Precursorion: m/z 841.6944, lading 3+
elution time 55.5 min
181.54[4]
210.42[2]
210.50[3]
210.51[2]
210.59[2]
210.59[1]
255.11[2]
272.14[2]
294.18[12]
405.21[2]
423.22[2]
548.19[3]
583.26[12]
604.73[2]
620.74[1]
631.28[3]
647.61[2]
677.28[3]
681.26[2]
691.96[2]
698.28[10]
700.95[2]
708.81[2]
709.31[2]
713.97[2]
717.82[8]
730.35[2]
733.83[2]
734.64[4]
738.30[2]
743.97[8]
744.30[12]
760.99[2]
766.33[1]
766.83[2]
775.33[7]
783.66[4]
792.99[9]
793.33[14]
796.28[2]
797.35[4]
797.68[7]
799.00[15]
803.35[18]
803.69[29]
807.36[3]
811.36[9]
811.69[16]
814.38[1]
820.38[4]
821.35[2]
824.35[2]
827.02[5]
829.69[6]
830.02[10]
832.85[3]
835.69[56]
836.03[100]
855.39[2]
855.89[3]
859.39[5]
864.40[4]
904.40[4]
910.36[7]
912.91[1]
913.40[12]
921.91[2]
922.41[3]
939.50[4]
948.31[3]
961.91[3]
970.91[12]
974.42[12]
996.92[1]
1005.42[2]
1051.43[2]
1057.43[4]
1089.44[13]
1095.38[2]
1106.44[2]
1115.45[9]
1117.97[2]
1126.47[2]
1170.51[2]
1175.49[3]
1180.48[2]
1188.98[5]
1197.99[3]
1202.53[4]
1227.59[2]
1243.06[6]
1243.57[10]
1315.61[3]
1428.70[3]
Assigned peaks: -
Plausible peptides: no peptide assigned
Neutral mass: 2522.061 Da

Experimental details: Sample source (organism): Homo sapiens. Cells crosslinked with SDA and UV, streptavidin pull-down, TEV elution, digestion; peptides fractionated by size exclusion (Superdex 30) then SCX; Orbitrap Eclipse, BoxCar acquisition, optional FAIMS. Recorded for this sample: treatment: in situ SDA crosslinking with UV; fraction: SEC fraction 7. Proteolysis: trypsin. The measurements were made on Orbitrap Eclipse.